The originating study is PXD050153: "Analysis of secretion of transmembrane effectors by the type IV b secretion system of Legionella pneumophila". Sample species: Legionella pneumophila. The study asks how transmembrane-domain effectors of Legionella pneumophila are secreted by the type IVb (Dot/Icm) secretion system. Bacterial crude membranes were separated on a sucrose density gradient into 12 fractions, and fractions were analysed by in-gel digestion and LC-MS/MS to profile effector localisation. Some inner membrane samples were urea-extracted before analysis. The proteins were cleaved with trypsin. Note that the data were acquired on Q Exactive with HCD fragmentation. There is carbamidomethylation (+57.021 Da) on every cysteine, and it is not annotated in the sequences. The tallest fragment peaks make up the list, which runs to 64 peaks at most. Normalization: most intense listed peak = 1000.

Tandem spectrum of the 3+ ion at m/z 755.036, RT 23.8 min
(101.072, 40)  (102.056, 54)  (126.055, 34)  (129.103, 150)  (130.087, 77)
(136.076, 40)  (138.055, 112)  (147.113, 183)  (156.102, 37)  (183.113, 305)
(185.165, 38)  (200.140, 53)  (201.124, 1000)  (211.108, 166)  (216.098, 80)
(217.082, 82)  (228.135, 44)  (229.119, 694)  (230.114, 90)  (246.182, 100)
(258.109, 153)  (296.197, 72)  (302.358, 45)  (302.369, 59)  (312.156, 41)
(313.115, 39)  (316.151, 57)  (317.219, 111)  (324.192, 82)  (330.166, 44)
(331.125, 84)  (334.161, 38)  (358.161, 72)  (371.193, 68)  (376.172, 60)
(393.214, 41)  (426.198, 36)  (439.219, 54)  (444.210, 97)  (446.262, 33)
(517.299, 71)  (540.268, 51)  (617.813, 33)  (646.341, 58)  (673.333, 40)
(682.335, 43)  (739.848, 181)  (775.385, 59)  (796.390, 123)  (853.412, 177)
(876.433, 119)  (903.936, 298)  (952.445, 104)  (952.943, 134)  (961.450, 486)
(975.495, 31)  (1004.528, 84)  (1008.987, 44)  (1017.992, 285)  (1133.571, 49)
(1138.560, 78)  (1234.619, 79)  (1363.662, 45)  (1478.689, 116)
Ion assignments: 147.113 y1 +K, 246.182 y2 +V, 317.219 y3 +A, 446.262 y4 +E, 517.299 y5 +A, 646.341 y6 +Q(deam), 775.385 y7 +E, 876.433 y8 +T, 1004.528 y9 +K, 1133.571 y10 +E, 1234.619 y11 +T, 617.813 y11(2+), 1363.662 y12 +E, 682.335 y12(2+), 1478.689 y13 +D, 739.848 y13(2+), 796.390 y14(2+) +I, 853.412 y15(2+) +N, 903.936 y16(2+) +T, 961.450 y17(2+) +D, 1017.992 y18(2+) +I, 229.119 b2 +EV, 129.103 y1-H2O, 130.087 y1-NH3, 673.333 y12-H2O(2+), 952.445 y17-H2O(2+), 952.943 y17-NH3(2+), 1008.987 y18-H2O(2+), 211.108 b2-H2O, 324.192 b3-H2O, 439.219 b4-H2O, 540.268 b5-H2O, 102.056 a1, 201.124 a2, 200.140 internal NI-CO, 216.098 internal TN, 217.082 internal DT, 228.135 internal NI, 312.156 internal IDT-H2O, 313.115 internal DTN-H2O, 330.166 internal IDT, 331.125 internal DTN, 358.161 internal IDE, 371.193 internal AEAV, 444.210 internal IDTN
Best candidate: EVIDTNIDETEKTEQ(deam)AEAVK
Confidence: very strong, 99%
Molecular formula: C94H155N23O41; Theoretical neutral mass: 2262.0751 Da; Share of listed intensity explained: 82%; Backbone bonds with an ion: 18 of 19; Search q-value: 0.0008; Observed mass: 2262.086 Da